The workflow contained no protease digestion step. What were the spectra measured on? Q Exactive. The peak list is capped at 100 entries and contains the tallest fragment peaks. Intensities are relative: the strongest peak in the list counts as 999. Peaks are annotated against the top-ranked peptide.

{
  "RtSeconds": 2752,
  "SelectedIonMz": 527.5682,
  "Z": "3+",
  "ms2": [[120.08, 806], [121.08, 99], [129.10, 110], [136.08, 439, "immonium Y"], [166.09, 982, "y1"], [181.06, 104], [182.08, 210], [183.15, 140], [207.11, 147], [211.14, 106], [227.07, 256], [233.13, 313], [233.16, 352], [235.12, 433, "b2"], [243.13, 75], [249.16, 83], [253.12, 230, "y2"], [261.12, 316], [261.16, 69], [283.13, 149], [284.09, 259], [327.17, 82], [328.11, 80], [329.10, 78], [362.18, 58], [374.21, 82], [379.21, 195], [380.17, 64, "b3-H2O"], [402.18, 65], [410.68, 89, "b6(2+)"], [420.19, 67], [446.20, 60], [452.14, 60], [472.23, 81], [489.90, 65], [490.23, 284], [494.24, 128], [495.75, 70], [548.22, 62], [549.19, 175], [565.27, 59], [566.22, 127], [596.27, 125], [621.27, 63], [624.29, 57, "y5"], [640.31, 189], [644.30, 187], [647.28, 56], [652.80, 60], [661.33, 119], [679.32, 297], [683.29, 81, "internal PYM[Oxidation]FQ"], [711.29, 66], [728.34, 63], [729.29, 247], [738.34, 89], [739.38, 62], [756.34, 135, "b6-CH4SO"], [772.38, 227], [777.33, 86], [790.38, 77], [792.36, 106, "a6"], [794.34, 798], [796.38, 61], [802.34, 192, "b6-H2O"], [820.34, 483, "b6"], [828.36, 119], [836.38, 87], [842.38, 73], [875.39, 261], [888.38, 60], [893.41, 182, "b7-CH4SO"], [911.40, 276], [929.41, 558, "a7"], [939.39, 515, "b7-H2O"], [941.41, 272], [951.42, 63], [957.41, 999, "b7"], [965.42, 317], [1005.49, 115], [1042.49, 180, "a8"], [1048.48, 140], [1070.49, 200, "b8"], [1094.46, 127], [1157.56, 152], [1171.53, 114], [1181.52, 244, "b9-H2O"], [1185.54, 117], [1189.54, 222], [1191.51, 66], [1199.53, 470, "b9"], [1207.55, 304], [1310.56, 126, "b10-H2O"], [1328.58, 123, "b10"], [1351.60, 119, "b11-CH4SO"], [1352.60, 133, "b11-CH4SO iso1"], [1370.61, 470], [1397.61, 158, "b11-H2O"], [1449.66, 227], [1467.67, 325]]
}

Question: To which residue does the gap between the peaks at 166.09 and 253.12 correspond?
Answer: The peaks are 87.03 apart, matching serine (S) with residue mass 87.03.

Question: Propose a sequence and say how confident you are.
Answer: HPYM[Oxidation]FQHIEESF
Match probability: 99%
Probable second peptide in the scan: LFDNADGRF (2+), giving b2 261.16, y3 379.21, b4 490.23, y4 494.24, y5 565.27, y6 679.32, y7 794.34, y8 941.41